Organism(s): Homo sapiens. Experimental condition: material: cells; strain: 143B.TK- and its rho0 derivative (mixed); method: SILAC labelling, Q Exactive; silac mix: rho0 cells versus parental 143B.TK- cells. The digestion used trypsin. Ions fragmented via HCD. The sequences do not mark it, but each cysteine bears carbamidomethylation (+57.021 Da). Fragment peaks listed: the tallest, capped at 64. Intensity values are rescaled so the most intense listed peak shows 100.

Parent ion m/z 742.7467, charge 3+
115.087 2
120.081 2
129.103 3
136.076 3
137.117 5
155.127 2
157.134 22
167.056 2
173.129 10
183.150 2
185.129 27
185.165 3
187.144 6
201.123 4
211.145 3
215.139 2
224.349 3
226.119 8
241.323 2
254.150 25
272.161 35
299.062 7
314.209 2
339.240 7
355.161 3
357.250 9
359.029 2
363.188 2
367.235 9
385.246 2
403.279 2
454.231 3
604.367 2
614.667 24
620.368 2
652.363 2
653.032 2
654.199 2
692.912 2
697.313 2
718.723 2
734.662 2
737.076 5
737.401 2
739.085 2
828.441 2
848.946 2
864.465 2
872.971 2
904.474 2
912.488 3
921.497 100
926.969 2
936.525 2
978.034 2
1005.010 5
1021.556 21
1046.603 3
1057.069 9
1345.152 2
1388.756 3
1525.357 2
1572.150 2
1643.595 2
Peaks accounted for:
363.188 → y3
604.367 → y5
1046.603 → y9
1388.756 → y12
872.971 → y15(2+)
921.497 → y16(2+)
978.034 → y17(2+)
652.363 → y17(3+)
1021.556 → y18(2+)
1057.069 → y19(2+)
185.129 → b2
272.161 → b3
385.246 → b4
129.103 → y1-H2O
864.465 → y15-NH3(2+)
912.488 → y16-H2O(2+)
254.150 → b3-H2O
367.235 → b4-H2O
157.134 → a2
357.250 → a4
737.076 → p-NH3(3+)
173.129 → internal SL-CO
183.150 → internal LP-CO
187.144 → internal IT-CO
201.123 → internal SL
211.145 → internal LP
215.139 → internal IT
226.119 → internal PQ
314.209 → internal SLL
355.161 → internal PQE
454.231 → internal PQEV
697.313 → internal PQEVQD
Proposed sequence: IASLPQEVQDVSLLEKITDK - fairly high, 90%
Monoisotopic mass: 2225.2155 Da
Explained intensity: 77%
Bond coverage: 9 of 19
Source protein: Regulation of nuclear pre-mRNA domain-containing protein 1B (RPRD1B, Q9NQG5)
Residues: 201-220
Species: Homo sapiens
Precursor neutral mass: 2225.218 Da